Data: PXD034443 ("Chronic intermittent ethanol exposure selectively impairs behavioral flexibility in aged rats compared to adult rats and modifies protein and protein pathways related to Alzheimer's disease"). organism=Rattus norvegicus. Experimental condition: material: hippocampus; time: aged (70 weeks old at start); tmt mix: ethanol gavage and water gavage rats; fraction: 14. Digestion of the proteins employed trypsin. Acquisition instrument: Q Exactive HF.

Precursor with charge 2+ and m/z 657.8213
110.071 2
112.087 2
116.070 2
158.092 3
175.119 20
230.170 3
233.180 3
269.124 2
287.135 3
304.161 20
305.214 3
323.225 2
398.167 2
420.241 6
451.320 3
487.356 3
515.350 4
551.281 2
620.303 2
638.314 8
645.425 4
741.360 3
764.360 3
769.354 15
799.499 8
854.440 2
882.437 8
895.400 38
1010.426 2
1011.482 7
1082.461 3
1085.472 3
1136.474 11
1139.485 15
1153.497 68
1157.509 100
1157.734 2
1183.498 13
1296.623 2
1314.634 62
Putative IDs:
1. [+304.2071]-DMSMLEER (prob. 99%)
Mods: a TMTpro tag on the N-terminus | Chemical formula: C47[13C]7H92N12[15N]2O19S2 | Monoisotopic mass: 1313.6280 Da | Matched intensity: 45% | Backbone bonds with an ion: 7 of 7 | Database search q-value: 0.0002 | Protein's organism: Rattus norvegicus | Measured neutral mass: 1313.628 Da | Order not shown by the fragments: none
Peaks accounted for: 175.119 = y1; 304.161 = y2; 764.360 = y6; 895.400 = y7; 420.241 = b1; 551.281 = b2; 638.314 = b3; 769.354 = b4; 882.437 = b5; 1011.482 = b6; 158.092 = y1-NH3; 287.135 = y2-NH3; 620.303 = b3-H2O; 741.360 = a4; 854.440 = a5; 1314.634 = p; 112.087 = immonium R-NH3; 305.214 = whole tag